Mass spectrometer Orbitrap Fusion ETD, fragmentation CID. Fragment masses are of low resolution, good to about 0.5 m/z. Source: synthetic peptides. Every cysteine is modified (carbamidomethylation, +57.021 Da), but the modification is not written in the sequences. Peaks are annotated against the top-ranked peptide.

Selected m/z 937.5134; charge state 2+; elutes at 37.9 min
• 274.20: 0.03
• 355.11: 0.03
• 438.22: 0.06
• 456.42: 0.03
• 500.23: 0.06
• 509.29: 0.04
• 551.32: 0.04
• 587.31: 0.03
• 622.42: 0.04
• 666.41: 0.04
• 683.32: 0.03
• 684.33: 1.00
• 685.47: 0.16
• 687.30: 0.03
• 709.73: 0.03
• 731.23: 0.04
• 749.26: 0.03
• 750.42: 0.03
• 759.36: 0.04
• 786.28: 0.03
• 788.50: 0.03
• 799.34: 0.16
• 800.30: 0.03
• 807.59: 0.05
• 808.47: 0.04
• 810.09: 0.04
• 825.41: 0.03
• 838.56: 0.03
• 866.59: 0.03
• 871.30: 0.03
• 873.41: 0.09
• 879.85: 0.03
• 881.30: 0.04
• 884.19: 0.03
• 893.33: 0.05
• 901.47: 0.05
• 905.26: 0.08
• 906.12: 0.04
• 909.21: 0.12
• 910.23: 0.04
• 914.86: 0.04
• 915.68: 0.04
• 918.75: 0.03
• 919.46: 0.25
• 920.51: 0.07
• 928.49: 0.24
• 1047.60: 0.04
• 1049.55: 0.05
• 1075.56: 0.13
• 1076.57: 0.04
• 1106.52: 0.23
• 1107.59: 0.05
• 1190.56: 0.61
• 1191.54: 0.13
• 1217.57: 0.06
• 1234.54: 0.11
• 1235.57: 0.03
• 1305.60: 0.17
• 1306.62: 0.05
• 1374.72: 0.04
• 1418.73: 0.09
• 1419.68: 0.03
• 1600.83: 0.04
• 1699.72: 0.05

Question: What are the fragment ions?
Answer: 274.20 y2, 438.22 b5-H2O, 500.23 y4, 551.32 b6-H2O, 587.31 y5, 622.42 b7-H2O, 684.33 y6, 685.47 y6 13C, 709.73 y13 2+, 759.36 y14 2+, 799.34 y7, 800.30 y7 13C, 810.09 y15 2+, 825.41 b9, 866.59 y16 2+, 919.46 y8-NH3, 928.49 precursor-H2O 2+, 1047.60 a11, 1049.55 y9, 1075.56 b11, 1076.57 b11 13C, 1106.52 y10, 1107.59 y10 13C, 1190.56 b12, 1191.54 b12 13C, 1217.57 y11-NH3, 1234.54 y11, 1235.57 y11 13C, 1305.60 y12, 1306.62 y12 13C, 1374.72 b14, 1418.73 y13, 1419.68 y13 13C, 1699.72 b17

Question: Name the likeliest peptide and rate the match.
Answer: AALTVLAQGLHDPSPEVR [high]